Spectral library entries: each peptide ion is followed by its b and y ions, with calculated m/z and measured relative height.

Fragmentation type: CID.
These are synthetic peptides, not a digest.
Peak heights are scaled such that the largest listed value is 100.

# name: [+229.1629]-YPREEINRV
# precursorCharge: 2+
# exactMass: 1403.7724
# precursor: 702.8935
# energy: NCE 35
#, ProductMz, int %, ion
1, 388.2303, 1.00, y3
2, 393.2336, 11.00, b1
3, 452.7399, 2.00, b5(2+)
4, 501.3144, 17.00, y4
5, 506.7803, 5.00, y8(2+)
6, 566.3034, 4.00, b7(2+)
7, 630.3569, 14.00, y5
8, 644.3540, 100.00, b8(2+)
9, 646.3874, 6.00, b3
10, 759.3995, 5.00, y6
11, 775.4300, 8.00, b4
12, 904.4726, 16.00, b5
13, 1012.5534, 4.00, y8
14, 1017.5566, 1.00, b6
15, 1131.5996, 5.00, b7

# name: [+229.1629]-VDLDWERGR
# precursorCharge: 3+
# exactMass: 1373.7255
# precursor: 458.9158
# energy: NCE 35
#, ProductMz, int %, ion
1, 194.6244, 5.00, y3(2+)
2, 232.1404, 2.00, y2
3, 329.2386, 1.00, b1
4, 352.1854, 100.00, y5(2+)
5, 409.6988, 1.00, y6(2+)
6, 444.2656, 20.00, b2
7, 466.2408, 18.99, y7(2+)
8, 557.3496, 3.00, b3
9, 600.8141, 2.00, b8(2+)
10, 672.3766, 36.01, b4
11, 987.4985, 1.00, b6

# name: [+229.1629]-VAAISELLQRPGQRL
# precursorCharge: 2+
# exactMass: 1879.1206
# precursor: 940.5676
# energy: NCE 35
#, ProductMz, int %, ion
1, 329.2386, 4.00, b1
2, 400.2757, 5.00, b2
3, 471.3128, 11.00, b3
4, 540.8354, 3.00, y9(2+)
5, 570.3358, 13.00, y5
6, 584.3969, 8.00, b4
7, 655.9033, 1.00, b10(2+)
8, 671.4290, 5.00, b5
9, 704.4297, 1.00, b11(2+)
10, 705.4148, 1.00, y12(2+)
11, 726.4370, 3.00, y6
12, 732.9404, 9.00, b12(2+)
13, 740.9333, 4.00, y13(2+)
14, 776.4519, 5.00, y14(2+)
15, 796.9697, 9.00, b13(2+)
16, 800.4716, 12.00, b6
17, 854.4955, 18.99, y7
18, 875.0203, 100.00, b14(2+)
19, 913.5556, 10.00, b7
20, 967.5796, 3.00, y8
21, 1026.6396, 5.00, b8
22, 1080.6637, 8.00, y9
23, 1154.6982, 7.00, b9
24, 1296.7383, 2.00, y11
25, 1310.7993, 12.00, b10
26, 1464.8735, 2.00, b12
27, 1551.8966, 1.00, y14
28, 1592.9321, 3.00, b13

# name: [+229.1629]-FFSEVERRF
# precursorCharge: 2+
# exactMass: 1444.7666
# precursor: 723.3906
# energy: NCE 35
#, ProductMz, int %, ion
1, 322.1874, 3.00, y2
2, 377.2386, 5.00, b1
3, 478.2885, 14.00, y3
4, 524.3070, 3.00, b2
5, 535.2749, 2.00, y8(2+)
6, 562.8005, 7.00, b7(2+)
7, 607.3311, 1.00, y4
8, 611.3391, 6.00, b3
9, 640.8511, 100.00, b8(2+)
10, 706.3995, 17.00, y5
11, 740.3817, 10.00, b4
12, 839.4501, 4.00, b5
13, 922.4741, 2.00, y7
14, 968.4927, 34.01, b6
15, 1069.5425, 2.00, y8
16, 1124.5938, 7.00, b7

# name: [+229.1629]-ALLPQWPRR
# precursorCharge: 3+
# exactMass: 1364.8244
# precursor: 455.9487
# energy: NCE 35
#, ProductMz, int %, ion
1, 175.1190, 20.00, y1
2, 214.6400, 8.00, y3(2+)
3, 301.2073, 6.00, b1
4, 307.6797, 5.00, y4(2+)
5, 331.2201, 1.00, y2
6, 414.2914, 34.01, b2
7, 420.2354, 29.00, y6(2+)
8, 428.2728, 47.00, y3
9, 476.7774, 4.00, y7(2+)
10, 527.3754, 100.00, b3
11, 533.3195, 12.00, y8(2+)
12, 596.3636, 50.98, b8(2+)
13, 614.3521, 10.00, y4
14, 624.4282, 1.00, b4
15, 742.4107, 2.00, y5
16, 752.4868, 39.99, b5
17, 839.4635, 5.00, y6
18, 938.5661, 4.00, b6

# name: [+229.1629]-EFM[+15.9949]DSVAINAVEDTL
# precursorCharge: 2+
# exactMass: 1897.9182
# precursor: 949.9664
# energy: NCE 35
#, ProductMz, int %, ion
1, 359.2128, 1.96, b1
2, 477.2191, 7.85, y4
3, 506.2812, 1.96, b2
4, 576.2875, 7.85, y5
5, 647.3246, 7.85, y6
6, 653.3166, 5.88, b3
7, 761.3676, 54.93, y7
8, 768.3436, 9.81, b4
9, 855.3756, 17.66, b5
10, 874.4517, 17.66, y8
11, 954.4440, 7.85, b6
12, 1025.4811, 25.50, b7
13, 1044.5571, 1.96, y10
14, 1131.5892, 1.96, y11
15, 1138.5652, 100.00, b8
16, 1252.6082, 17.66, b9
17, 1323.6453, 11.77, b10
18, 1422.7136, 29.43, b11
19, 1551.7562, 7.85, b12

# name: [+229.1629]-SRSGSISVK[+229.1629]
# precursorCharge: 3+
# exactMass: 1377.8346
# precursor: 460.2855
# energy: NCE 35
#, ProductMz, int %, ion
1, 188.6415, 0.91, y1(2+)
2, 237.1553, 8.18, b2(2+)
3, 238.1757, 1.82, y2(2+)
4, 280.6713, 4.54, b3(2+)
5, 281.6917, 0.91, y3(2+)
6, 309.1821, 9.09, b4(2+)
7, 317.2022, 4.54, b1
8, 338.2338, 9.09, y4(2+)
9, 352.6981, 20.00, b5(2+)
10, 376.2757, 79.10, y1
11, 381.7498, 60.89, y5(2+)
12, 409.2401, 23.63, b6(2+)
13, 410.2605, 14.55, y6(2+)
14, 452.7561, 11.82, b7(2+)
15, 453.7765, 100.00, y7(2+)
16, 473.3033, 15.45, b2
17, 475.3441, 31.81, y2
18, 502.2903, 13.64, b8(2+)
19, 560.3354, 10.91, b3
20, 562.3762, 58.20, y3
21, 617.3568, 1.82, b4
22, 675.4603, 5.45, y4
23, 704.3889, 4.54, b5
24, 762.4922, 12.73, y5
25, 817.4730, 3.64, b6
26, 819.5137, 2.73, y6
27, 904.5049, 2.73, b7
28, 906.5458, 1.82, y7
29, 1003.5734, 0.91, b8

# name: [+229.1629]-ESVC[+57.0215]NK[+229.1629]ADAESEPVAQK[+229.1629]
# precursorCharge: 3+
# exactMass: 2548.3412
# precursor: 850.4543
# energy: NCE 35
#, ProductMz, int %, ion
1, 359.2128, 6.00, b1
2, 376.2757, 9.00, y1
3, 386.2499, 2.00, y5(2+)
4, 446.2448, 3.00, b2
5, 504.3343, 9.00, y2
6, 545.3132, 4.00, b3
7, 575.3714, 20.00, y3
8, 588.8260, 7.00, b6(2+)
9, 624.3445, 9.00, b7(2+)
10, 674.4398, 5.00, y4
11, 681.8580, 100.00, b8(2+)
12, 705.3439, 3.00, b4
13, 717.3766, 12.00, b9(2+)
14, 771.4926, 62.01, y5
15, 781.8979, 37.01, b10(2+)
16, 819.3868, 5.00, b5
17, 825.4139, 12.00, b11(2+)
18, 865.9881, 3.00, y12(2+)
19, 889.9352, 72.02, b12(2+)
20, 900.5352, 5.00, y6
21, 923.0095, 2.00, y13(2+)
22, 938.4615, 9.00, b13(2+)
23, 987.5672, 27.00, y7
24, 1003.0248, 12.00, y14(2+)
25, 1023.5143, 9.00, b15(2+)
26, 1052.5591, 3.00, y15(2+)
27, 1087.5436, 9.00, b16(2+)
28, 1096.0751, 20.00, y16(2+)
29, 1116.6099, 5.00, y8
30, 1176.6448, 1.00, b6
31, 1187.6470, 49.00, y9
32, 1302.6738, 5.00, y10
33, 1362.7087, 3.00, b8
34, 1373.7109, 3.00, y11
35, 1433.7458, 1.00, b9
36, 1778.8632, 2.00, b12

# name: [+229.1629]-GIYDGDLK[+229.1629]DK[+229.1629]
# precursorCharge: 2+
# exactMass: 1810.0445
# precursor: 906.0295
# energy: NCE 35
#, ProductMz, int %, ion
1, 287.1917, 4.00, b1
2, 376.2757, 52.98, y1
3, 400.2757, 10.00, b2
4, 491.3027, 6.00, y2
5, 563.3391, 7.00, b3
6, 567.3502, 54.98, y6(2+)
7, 624.8636, 4.00, y7(2+)
8, 660.8818, 4.00, b8(2+)
9, 678.3660, 100.00, b4
10, 706.3953, 6.00, y8(2+)
11, 718.3953, 75.00, b9(2+)
12, 735.3875, 3.00, b5
13, 762.9373, 2.00, y9(2+)
14, 848.5605, 10.00, y3
15, 850.4144, 64.01, b6
16, 961.6447, 68.99, y4
17, 963.4985, 3.00, b7
18, 1076.6716, 2.00, y5
19, 1133.6930, 75.00, y6
20, 1248.7200, 9.00, y7
21, 1320.7563, 7.00, b8
22, 1411.7833, 12.00, y8
23, 1435.7833, 79.00, b9
24, 1524.8674, 2.00, y9

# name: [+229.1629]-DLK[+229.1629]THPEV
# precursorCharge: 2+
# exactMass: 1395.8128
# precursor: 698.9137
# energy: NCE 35
#, ProductMz, int %, ion
1, 247.1288, 1.00, y2
2, 344.1816, 13.00, y3
3, 345.1971, 11.00, b1
4, 458.2812, 2.00, b2
5, 458.7970, 5.00, b4(2+)
6, 481.2405, 2.00, y4
7, 527.3265, 100.00, b5(2+)
8, 575.8528, 4.00, b6(2+)
9, 582.2882, 4.00, y5
10, 640.3741, 49.00, b7(2+)
11, 815.5391, 5.00, b3
12, 916.5868, 7.00, b4
13, 939.5461, 2.00, y6
14, 1052.6301, 11.00, y7
15, 1053.6458, 32.01, b5
16, 1150.6985, 1.00, b6

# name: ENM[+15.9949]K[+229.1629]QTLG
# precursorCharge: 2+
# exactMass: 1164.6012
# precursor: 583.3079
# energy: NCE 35
#, ProductMz, int %, ion
1, 189.1234, 1.00, y2
2, 244.0928, 1.00, b2
3, 290.1711, 3.00, y3
4, 391.1282, 2.00, b3
5, 418.2296, 3.00, y4
6, 438.7260, 4.00, b5(2+)
7, 461.7651, 3.00, y6(2+)
8, 489.2498, 16.00, b6(2+)
9, 518.7866, 4.00, y7(2+)
10, 545.7919, 100.00, b7(2+)
11, 748.3861, 4.00, b4
12, 775.4875, 3.00, y5
13, 876.4446, 7.00, b5
14, 922.5229, 1.00, y6
15, 977.4924, 2.00, b6